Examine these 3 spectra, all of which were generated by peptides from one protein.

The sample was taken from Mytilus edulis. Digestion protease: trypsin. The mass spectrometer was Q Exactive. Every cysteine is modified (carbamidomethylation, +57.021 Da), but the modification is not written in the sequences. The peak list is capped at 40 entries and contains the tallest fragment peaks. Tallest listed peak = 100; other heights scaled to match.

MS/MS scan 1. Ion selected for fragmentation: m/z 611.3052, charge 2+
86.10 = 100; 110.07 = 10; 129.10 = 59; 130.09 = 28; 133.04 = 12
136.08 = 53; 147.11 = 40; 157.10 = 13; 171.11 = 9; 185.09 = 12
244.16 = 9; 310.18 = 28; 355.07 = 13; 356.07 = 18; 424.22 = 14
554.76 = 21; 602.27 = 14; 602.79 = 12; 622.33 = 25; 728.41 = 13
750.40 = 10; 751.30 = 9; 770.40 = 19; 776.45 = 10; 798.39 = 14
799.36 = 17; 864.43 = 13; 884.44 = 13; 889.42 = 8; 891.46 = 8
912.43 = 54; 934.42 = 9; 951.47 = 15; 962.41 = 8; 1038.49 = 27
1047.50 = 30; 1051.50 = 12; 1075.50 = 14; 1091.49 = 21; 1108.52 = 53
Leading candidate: IGCDRPVNYK
Assignment confidence: confident, 99%
Fragment assignments:
ion	m/z
immonium L/I	86.10
y1-H2O	129.10
b8	912.43
y9	1108.52
immonium Y	136.08
y1	147.11
a9	1047.50
y2	310.18
y1-NH3	130.09
y9-NH3	1091.49
y9++	554.76
a7	770.40
b7	798.39
b5	602.27
y3	424.22
b9	1075.50
a8	884.44
immonium C(cam)	133.04
y8	1051.50
precursor-NH3++	602.79
y6	776.45
b2	171.11
y7	891.46

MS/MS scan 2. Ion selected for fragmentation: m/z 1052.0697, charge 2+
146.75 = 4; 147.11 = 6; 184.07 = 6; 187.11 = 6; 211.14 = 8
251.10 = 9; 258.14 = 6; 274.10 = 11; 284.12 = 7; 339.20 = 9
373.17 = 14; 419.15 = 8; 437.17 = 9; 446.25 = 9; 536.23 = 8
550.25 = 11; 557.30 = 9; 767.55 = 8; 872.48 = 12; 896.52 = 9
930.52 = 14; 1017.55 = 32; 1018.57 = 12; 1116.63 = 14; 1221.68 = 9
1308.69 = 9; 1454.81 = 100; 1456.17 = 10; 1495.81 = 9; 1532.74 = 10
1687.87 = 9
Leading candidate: VSADYLPLQVSGATAAIALDK
Assignment confidence: confident, 99%
Fragment assignments:
ion	m/z
y15	1454.81
y11	1017.55
y10	930.52
y12	1116.63
b4	373.17
internal SAD	274.10
internal PLQ	339.20
y4	446.25
internal SADY	437.17
b5	536.23
internal LP	211.14
b2	187.11
y1	147.11
b3	258.14

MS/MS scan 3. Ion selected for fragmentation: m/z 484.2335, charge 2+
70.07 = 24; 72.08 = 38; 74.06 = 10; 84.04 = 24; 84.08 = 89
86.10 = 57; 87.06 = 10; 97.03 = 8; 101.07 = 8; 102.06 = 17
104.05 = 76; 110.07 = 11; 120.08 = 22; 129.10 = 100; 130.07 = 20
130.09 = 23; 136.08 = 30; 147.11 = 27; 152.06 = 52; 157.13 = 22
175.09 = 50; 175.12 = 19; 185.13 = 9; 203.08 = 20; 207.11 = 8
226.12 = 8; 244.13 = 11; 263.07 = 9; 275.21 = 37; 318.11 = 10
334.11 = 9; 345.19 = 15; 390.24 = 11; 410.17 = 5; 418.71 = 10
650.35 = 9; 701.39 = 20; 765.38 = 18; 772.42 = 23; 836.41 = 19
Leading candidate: MADM[Oxidation]IDKK
Assignment confidence: confident, 99%
Fragment assignments:
ion	m/z
y1-H2O	129.10
immonium K-NH3	84.08
immonium M	104.05
immonium L/I	86.10
a2	175.09
y2	275.21
y1	147.11
y1-NH3	130.09
y7-CH4SO	772.42
y6-CH4SO	701.39
b2	203.08
y7	836.41
y6	765.38
y3	390.24
b3	318.11
y7++	418.71
y5	650.35
internal ADM[Oxidation]	334.11

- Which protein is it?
  PTGR3 (MEDL_757, A0A8S3PQQ4).

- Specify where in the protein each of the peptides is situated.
  VSADYLPLQVSGATAAIALDK (120-140), IGCDRPVNYK (489-498), MADMIDKK (593-600).

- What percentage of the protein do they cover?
  The coverage comes to 39 of 651 residues, or 6%.